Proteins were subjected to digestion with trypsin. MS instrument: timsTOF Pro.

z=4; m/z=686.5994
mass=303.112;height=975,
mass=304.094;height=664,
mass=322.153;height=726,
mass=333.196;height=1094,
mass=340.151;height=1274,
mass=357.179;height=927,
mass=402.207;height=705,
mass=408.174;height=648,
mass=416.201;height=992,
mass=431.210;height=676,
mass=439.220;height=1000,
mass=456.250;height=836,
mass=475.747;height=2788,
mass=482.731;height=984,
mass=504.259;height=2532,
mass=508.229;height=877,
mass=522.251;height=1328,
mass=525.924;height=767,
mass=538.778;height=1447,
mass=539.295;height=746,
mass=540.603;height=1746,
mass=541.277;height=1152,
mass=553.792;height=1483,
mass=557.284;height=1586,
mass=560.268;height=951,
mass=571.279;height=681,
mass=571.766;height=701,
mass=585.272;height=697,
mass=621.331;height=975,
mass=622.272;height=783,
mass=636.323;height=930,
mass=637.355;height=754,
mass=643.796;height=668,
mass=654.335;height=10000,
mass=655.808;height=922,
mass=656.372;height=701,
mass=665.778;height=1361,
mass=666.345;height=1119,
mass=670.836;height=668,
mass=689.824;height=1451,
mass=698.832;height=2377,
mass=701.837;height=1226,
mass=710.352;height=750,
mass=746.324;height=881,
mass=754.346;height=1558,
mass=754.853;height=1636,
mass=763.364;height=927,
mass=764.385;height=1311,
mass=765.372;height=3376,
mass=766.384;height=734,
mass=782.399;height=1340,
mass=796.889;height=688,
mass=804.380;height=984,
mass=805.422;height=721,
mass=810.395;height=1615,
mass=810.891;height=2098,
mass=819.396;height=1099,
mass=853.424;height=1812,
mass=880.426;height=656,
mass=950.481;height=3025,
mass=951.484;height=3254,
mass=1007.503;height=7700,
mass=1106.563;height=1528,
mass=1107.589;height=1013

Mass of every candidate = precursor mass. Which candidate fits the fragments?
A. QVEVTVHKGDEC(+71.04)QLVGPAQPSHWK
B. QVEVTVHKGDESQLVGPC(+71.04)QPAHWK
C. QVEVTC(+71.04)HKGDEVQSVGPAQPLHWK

Answer: A
Counting the matched b and y ions gives 17 for A, 7 for B and 6 for C.

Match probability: 99%
Peak assignments:
* 303.112 = internal-C(+71.04)Q
* 304.094 = internal-EC(+71.04)
* 322.153 = internal-PSH
* 333.196 = y(2)
* 340.151 = b(3)-NH3
* 357.179 = b(3)
* 439.220 = b(4)-NH3
* 456.250 = b(4)
* 475.747 = y(8)^2
* 504.259 = y(9)^2
* 508.229 = internal-PSHW
* 538.778 = b(10)-NH3^2
* 553.792 = y(10)^2
* 557.284 = b(5)
* 636.323 = y(5)-H2O
* 654.335 = y(5)
* 656.372 = b(6)
* 689.824 = b(12)-H2O^2
* 698.832 = b(12)^2
* 754.346 = b(13)-NH3^2
* 754.853 = b(13)-NH3^2 iso1
* 763.364 = y(20)^3
* 764.385 = y(6)-H2O
* 765.372 = y(6)-NH3
* 782.399 = y(6)
* 810.395 = b(14)-H2O^2
* 810.891 = b(14)-NH3^2
* 819.396 = b(14)^2
* 853.424 = y(7)
* 950.481 = y(8)
* 951.484 = y(8) iso1
* 1007.503 = y(9)
* 1106.563 = y(10)